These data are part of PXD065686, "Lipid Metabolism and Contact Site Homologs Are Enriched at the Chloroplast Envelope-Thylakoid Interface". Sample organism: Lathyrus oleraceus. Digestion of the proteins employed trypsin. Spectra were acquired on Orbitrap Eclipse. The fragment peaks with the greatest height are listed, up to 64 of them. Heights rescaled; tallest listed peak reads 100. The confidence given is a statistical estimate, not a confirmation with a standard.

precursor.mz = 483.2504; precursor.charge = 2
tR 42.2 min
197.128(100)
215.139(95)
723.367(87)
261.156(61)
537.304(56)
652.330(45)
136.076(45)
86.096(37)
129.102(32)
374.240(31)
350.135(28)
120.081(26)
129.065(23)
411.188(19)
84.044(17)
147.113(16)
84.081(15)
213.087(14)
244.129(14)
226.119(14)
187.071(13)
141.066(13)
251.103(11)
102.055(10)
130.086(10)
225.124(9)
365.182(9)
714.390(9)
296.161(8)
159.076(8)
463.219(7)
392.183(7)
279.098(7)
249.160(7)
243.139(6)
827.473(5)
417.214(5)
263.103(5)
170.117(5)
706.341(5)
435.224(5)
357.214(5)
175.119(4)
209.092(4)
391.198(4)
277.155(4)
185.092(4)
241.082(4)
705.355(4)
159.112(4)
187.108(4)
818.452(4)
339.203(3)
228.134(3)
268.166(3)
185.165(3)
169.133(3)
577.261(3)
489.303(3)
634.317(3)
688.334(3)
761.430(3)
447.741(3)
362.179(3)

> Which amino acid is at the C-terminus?
Lysine (K).

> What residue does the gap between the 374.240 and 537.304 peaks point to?
They sit 163.064 apart, and that matches tyrosine (Y) (residue mass 163.063).

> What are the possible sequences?
EIADYLNK (0.99)

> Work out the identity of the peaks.
215.139,a2
723.367,y6
261.156,y2
537.304,y4
652.330,y5
136.076,immonium Y
86.096,immonium L/I
129.102,y1-H2O
374.240,y3
350.135,int ADY
411.188,b4-H2O
84.044,immonium E-H2O
147.113,y1
84.081,immonium K-NH3
244.129,y2-NH3
187.071,int AD
251.103,int DY-CO
102.055,a1
130.086,y1-NH3
225.124,b2-H2O
296.161,b3-H2O
159.076,int AD-CO
463.219,int IADY
392.183,int DYL
279.098,int DY
249.160,int YL-CO
706.341,y6-NH3
357.214,y3-NH3
391.198,int YLN
277.155,int YL
228.134,int LN
634.317,y5-H2O